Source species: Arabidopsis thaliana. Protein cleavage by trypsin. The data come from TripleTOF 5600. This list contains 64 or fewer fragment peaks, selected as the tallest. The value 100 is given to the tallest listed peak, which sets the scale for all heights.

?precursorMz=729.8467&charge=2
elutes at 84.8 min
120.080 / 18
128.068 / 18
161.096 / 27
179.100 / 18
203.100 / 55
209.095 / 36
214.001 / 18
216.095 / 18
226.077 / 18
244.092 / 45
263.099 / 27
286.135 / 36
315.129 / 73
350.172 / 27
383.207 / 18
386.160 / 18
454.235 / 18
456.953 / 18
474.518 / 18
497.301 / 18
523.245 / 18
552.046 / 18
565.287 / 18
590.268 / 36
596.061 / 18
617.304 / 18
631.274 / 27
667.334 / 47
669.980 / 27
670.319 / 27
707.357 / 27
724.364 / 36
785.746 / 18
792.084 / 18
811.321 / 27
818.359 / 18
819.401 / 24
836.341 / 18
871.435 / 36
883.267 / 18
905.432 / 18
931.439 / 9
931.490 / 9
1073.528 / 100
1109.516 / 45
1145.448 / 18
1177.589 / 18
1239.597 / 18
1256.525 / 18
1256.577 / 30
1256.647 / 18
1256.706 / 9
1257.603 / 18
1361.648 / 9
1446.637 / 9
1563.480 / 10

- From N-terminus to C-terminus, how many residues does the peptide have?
  It contains 15 residues.

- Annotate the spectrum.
  203.10 (y(2) +PS), 350.17 (y(3) +F), 905.43 (y(9)), 1073.53 (y(11) +PA), 244.09 (b(2) +NE), 315.13 (b(3) +A), 386.16 (b(4) +A), 667.33 (b(7) +PAI), 724.36 (b(8) +G), 1109.52 (b(12)), 1256.58 (b(13) +F), 216.10 (a(2)), 120.08 (Imm-F)

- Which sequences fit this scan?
  NEAAPAIGDAAQFPS
Reliability: confident
Other contenders: nothing close

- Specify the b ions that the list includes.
  b2, b3, b4, b7, b8, b12 and b13.

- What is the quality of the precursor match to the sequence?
  Error in ppm: +0.1 (calculated m/z 729.8466).